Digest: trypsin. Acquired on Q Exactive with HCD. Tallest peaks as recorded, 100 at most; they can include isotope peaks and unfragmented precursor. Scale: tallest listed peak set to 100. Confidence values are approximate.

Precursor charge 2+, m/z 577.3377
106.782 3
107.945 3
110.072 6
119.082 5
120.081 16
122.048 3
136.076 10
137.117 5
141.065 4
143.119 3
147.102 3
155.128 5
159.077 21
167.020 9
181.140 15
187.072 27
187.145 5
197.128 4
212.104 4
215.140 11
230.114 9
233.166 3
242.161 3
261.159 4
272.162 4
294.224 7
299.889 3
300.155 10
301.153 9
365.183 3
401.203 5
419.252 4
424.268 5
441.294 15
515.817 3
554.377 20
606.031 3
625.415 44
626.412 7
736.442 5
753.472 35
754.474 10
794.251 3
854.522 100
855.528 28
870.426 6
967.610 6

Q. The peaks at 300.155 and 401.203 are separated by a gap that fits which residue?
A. Between the peaks lies a gap of 101.048, matching threonine (T), for which the residue mass is 101.048.

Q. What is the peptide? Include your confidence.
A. DAITQALFLR[+6.0201]
Posterior probability: 99%

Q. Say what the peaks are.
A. y7 854.522, y5 625.415, y6 753.472, y7 iso1 855.528, b2 187.072, a2 159.077, y4 554.377, immonium F 120.081, y3 441.294, y1 181.140, int IT 215.140, y6 iso1 754.474, b3 300.155, int TQ 230.114, int TQA 301.153, y2 294.224, y8 967.610, b4 401.203, int IT-CO 187.145, y3-NH3 424.268, y6-NH3 736.442, int IT-H2O 197.128, int LF 261.159, a3 272.162, y7-NH3++ 419.252, int TQ-H2O 212.104, int LF-CO 233.166

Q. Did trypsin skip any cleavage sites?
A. None were missed.

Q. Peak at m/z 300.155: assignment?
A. For m/z 300.155, the assignment is b3: the first 3 residues (DAI), charge 1+.